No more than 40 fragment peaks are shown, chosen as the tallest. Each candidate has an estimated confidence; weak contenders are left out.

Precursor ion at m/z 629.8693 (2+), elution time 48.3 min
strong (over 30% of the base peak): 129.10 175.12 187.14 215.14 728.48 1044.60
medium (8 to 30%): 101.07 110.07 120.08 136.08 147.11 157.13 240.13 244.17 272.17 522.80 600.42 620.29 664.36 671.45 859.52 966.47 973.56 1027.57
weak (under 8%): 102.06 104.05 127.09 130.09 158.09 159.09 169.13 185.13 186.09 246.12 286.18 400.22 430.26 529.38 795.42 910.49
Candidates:
1. TIANMGAALIKR, probability 99%
PTMs: none
Calculated monoisotopic mass: 1257.7227 Da
Explained intensity: 65%
Bonds covered: 8 of 11
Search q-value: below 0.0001
From protein: Vitellogenin domain-containing protein (DPMN_192633, A0A9D4BFA6)
Residues: 517-528
Protein's organism: Dreissena polymorpha
Residues whose order the peaks leave open: T1-I2, L9-K11
What each peak is:
104.05,Imm-M
157.13,IA-CO internal
158.09,y(1)-NH3
175.12,y(1)
185.13,IA internal
186.09,AN internal
187.14,a(2)
215.14,b(2)
286.18,b(3)
400.22,b(4)
430.26,y(8) 2+
522.80,y(10) 2+
529.38,y(4)
600.42,y(5)
671.45,y(6)
728.48,y(7)
859.52,y(8)
973.56,y(9)
1027.57,y(10)-NH3
1044.60,y(10)

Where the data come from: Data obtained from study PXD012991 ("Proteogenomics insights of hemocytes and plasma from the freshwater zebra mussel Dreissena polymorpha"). Species sampled: Dreissena polymorpha. The proteins had been digested by trypsin. What were the spectra measured on? Q Exactive.